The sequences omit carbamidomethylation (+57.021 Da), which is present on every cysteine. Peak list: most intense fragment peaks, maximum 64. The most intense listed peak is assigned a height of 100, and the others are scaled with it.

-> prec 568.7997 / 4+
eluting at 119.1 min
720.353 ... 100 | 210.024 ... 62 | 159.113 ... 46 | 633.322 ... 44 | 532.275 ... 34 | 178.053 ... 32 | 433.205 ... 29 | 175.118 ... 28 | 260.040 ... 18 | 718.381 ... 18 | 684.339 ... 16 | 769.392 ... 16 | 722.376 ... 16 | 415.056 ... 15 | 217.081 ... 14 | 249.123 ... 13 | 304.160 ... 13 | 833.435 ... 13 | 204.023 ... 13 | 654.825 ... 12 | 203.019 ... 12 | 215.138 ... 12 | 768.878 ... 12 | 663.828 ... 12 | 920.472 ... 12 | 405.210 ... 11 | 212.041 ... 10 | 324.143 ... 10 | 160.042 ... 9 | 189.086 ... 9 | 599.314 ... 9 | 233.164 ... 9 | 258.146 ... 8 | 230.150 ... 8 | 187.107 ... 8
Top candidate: TKM[Oxidation]DLIKESYTILSTVEER
Probability correct: 0.99
Matched intensity: 53%
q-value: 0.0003
Stretches of unproven order: T1-K2, M3-I6, K7-T11
Fragment ions:
720.353 ... 100 "y6" | 210.024 ... 62 "n/a" | 159.113 ... 46 "n/a" | 633.322 ... 44 "y5" | 532.275 ... 34 "y4" | 178.053 ... 32 "n/a" | 433.205 ... 29 "y3" | 175.118 ... 28 "y1" | 260.040 ... 18 "n/a" | 718.381 ... 18 "b6" | 684.339 ... 16 "n/a" | 769.392 ... 16 "y13-NH3^2+" | 722.376 ... 16 "n/a" | 415.056 ... 15 "n/a" | 217.081 ... 14 "ES internal" | 249.123 ... 13 "n/a" | 304.160 ... 13 "y2" | 833.435 ... 13 "y7" | 204.023 ... 13 "n/a" | 654.825 ... 12 "b11-H2O^2+" | 203.019 ... 12 "n/a" | 215.138 ... 12 "TI internal" | 768.878 ... 12 "n/a" | 663.828 ... 12 "b11^2+" | 920.472 ... 12 "n/a" | 405.210 ... 11 "n/a" | 212.041 ... 10 "n/a" | 324.143 ... 10 "n/a" | 160.042 ... 9 "n/a" | 189.086 ... 9 "ST internal" | 599.314 ... 9 "n/a" | 233.164 ... 9 "n/a" | 258.146 ... 8 "KE internal" | 230.150 ... 8 "b2" | 187.107 ... 8 "n/a"

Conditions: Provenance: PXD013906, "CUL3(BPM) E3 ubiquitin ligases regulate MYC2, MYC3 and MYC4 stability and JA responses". Biological source: Arabidopsis thaliana. Experimental condition: material: seedlings; genotype: 35S:GFP-BPM6 overexpression; extract: co-immunoprecipitation. Peptides were produced with trypsin as the protease. Instrument used: Q Exactive.